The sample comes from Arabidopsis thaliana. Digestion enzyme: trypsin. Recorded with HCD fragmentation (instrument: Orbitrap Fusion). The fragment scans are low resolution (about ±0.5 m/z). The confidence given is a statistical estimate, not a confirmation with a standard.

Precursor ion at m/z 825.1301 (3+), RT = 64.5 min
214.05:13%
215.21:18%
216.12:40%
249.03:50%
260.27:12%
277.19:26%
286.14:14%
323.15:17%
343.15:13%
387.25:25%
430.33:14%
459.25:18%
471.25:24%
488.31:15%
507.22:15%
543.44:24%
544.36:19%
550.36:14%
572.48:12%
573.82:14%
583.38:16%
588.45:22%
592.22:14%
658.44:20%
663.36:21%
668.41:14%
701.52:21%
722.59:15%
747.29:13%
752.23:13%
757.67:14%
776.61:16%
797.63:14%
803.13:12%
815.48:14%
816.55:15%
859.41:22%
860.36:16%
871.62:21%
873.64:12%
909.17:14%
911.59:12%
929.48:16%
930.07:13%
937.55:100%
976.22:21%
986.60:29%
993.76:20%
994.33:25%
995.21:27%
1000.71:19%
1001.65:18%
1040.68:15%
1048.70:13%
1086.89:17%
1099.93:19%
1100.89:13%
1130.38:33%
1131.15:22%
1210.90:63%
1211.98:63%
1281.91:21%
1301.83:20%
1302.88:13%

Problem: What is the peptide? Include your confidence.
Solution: TNSGQIGVLANHAPIATAVDIGILK, probability 0.99

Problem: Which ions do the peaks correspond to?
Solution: b2 = 216.12, y2 = 260.27, b3-NH3 = 286.14, b4-NH3 = 343.15, y4 = 430.33, b5-NH3 or b10++ = 471.25, b5 = 488.31, y5 = 543.44, b6-H2O = 583.38, y6 or b7 = 658.44, y7 = 757.67, y17++ or b18++ = 859.41, y9-H2O = 911.59, y9 = 929.48, y20++ = 993.76, y10 = 1000.71, y12 = 1210.90, y13 = 1281.91